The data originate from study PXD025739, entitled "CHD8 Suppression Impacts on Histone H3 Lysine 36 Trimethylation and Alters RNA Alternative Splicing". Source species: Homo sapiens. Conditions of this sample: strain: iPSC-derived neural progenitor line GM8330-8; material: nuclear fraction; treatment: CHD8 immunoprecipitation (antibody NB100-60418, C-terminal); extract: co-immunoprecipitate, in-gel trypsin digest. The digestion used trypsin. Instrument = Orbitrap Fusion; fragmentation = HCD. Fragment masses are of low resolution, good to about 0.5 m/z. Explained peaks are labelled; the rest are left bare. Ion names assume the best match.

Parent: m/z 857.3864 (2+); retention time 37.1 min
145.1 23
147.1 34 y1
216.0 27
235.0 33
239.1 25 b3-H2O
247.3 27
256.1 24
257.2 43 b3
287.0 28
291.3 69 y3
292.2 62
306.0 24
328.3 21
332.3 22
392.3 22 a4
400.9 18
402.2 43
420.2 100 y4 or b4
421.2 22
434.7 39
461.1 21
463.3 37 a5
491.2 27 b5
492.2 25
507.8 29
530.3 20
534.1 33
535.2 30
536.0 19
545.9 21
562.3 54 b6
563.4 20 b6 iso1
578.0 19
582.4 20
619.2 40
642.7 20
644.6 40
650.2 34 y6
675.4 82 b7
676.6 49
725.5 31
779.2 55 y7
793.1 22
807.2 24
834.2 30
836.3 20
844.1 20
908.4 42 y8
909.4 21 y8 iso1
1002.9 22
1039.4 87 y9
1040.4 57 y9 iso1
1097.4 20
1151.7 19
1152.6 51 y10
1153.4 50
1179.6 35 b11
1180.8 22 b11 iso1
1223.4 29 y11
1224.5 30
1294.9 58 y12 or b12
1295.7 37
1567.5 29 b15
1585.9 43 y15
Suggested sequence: KGAYAAIMEEDDEGSK (high)
Elemental formula: C71H112N18O29S
Bonds covered: 11 of 15
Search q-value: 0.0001
Precursor neutral mass: 1712.758 Da
Residues the ladder does not order: G2-A3, Y4-A5, D12-E13, G14-S15